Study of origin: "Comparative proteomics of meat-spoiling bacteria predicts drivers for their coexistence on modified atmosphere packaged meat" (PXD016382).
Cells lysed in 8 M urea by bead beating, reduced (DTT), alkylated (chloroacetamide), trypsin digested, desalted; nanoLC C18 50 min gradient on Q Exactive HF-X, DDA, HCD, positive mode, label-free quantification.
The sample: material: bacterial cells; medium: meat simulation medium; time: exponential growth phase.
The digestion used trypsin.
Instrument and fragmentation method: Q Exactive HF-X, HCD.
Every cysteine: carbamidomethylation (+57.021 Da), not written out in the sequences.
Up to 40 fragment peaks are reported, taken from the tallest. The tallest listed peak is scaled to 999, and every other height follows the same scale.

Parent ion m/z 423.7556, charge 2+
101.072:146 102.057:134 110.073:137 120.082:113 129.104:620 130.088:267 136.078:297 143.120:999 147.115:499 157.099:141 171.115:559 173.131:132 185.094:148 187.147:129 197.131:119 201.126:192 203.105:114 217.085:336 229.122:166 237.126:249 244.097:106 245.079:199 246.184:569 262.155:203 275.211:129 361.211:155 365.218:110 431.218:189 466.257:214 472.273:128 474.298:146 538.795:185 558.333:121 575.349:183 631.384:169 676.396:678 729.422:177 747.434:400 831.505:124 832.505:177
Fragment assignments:
m/z 129.10: y1-H2O
m/z 130.09: y1-NH3
m/z 143.12: a2
m/z 147.12: y1
m/z 171.12: b2
m/z 185.09: internal-TT-H2O
m/z 201.13: internal-ID-CO
m/z 203.11: internal-TT
m/z 229.12: internal-ID
m/z 246.18: y2
m/z 361.21: y3
m/z 365.22: y7-H2O 2+
m/z 431.22: internal-TTID
m/z 474.30: y4
m/z 575.35: y5
m/z 676.40: y6
m/z 729.42: y7-H2O
m/z 747.43: y7
Suggested sequence: VATTIDVK
Assignment confidence: 99%
Modifications: none
Formula: C37H67N9O13
Calculated monoisotopic mass: 845.4858 Da
Error: +12.8 ppm
Intensity explained: 63%
Protein match: DNA polymerase III subunit delta (holA, A0AAW8R7L6)
Protein's organism: Carnobacterium divergens
Residues the ladder does not order: none